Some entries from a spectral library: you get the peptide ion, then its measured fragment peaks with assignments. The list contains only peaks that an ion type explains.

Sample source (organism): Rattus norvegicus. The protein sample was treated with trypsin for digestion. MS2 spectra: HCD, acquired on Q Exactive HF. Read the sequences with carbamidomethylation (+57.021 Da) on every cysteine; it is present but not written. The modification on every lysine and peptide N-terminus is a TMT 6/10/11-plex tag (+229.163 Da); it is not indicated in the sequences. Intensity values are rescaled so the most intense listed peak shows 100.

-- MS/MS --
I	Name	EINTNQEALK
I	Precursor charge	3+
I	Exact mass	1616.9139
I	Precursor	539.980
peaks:
101.071 : 15 [imm. Q]
102.056 : 10 [imm. E]
198.087 : 6 [internal NT-H2O]
216.097 : 5 [internal NT]
230.170 : 39 [whole tag]
240.098 : 7 [internal QE-H2O]
258.108 : 9 [internal QE]
331.217 : 6 [a1]
359.212 : 18 [b1]
376.276 : 100 [y1]
400.247 : 8 [y5-H2O++]
444.304 : 6 [a2]
454.289 : 4 [b2-H2O]
472.297 : 34 [b2]
489.361 : 75 [y2]
558.348 : 4 [a3]
560.397 : 72 [y3]
586.339 : 53 [b3]
659.388 : 5 [a4]
669.376 : 9 [b4-H2O]
687.388 : 26 [b4]
689.442 : 26 [y4]
800.471 : 8 [y5-NH3]
801.430 : 28 [b5]
817.506 : 4 [y5]
929.484 : 4 [b6]
Match probability: 0.99